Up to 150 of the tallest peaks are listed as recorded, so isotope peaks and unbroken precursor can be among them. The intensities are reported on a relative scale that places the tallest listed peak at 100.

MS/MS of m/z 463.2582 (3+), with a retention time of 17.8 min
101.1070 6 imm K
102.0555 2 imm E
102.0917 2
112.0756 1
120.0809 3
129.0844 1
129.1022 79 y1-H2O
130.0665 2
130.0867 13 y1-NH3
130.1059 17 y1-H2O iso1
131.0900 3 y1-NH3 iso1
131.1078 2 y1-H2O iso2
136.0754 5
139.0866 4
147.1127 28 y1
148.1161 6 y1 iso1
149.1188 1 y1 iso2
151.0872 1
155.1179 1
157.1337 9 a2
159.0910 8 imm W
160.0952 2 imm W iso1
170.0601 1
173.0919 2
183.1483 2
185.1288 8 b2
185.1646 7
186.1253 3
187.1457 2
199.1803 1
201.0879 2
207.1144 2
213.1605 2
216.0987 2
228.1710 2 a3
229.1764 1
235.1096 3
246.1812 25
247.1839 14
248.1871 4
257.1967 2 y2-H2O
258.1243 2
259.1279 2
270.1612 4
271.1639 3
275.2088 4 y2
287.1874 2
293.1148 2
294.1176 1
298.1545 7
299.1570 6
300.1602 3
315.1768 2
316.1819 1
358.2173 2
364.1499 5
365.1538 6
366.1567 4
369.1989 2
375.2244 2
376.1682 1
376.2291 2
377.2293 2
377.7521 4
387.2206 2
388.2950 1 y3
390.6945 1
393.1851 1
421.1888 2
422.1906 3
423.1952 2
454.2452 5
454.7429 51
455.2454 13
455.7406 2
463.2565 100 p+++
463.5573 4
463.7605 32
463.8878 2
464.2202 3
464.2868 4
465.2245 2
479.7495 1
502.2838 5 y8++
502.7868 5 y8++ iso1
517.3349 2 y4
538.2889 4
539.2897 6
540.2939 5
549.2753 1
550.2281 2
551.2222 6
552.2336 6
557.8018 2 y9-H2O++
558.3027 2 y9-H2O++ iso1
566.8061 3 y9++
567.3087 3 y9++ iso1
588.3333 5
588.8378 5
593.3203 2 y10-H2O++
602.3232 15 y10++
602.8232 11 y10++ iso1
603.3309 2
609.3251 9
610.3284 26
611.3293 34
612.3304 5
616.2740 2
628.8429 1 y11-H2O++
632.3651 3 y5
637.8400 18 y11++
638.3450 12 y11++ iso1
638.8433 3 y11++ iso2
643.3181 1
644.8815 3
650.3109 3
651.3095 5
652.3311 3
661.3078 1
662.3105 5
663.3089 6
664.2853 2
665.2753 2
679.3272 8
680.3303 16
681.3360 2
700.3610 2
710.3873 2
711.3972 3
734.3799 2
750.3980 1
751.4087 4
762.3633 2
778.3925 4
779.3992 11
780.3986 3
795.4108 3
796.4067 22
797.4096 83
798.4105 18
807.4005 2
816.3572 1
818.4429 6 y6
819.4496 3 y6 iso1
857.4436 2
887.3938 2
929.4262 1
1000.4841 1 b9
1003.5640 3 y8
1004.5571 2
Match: LAAEGKWDELKK
How sure: firm
Alternative assignments: none
PTMs: none | Theoretical neutral mass: 1386.7507 Da | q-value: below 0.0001 | Source protein: Large ribosomal subunit protein bL21 (rplU, F0RE87) | Protein's organism: Cellulophaga lytica
Probable second peptide in the scan: KWAYEVK/2 at m/z 462.25, with y2 at 246.1812; y3 at 375.2244; y4 at 538.2889; y5 at 609.3251; y6 at 795.4108

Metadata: The study covers Cellulophaga lytica and Pseudosulfitobacter pseudonitzschiae. Recorded for this sample: material: cells from agar colonies; medium: RMAR agar (1.2% agar). Proteins were digested with trypsin. Precursors were fragmented using HCD; instrument: Orbitrap Exploris 480.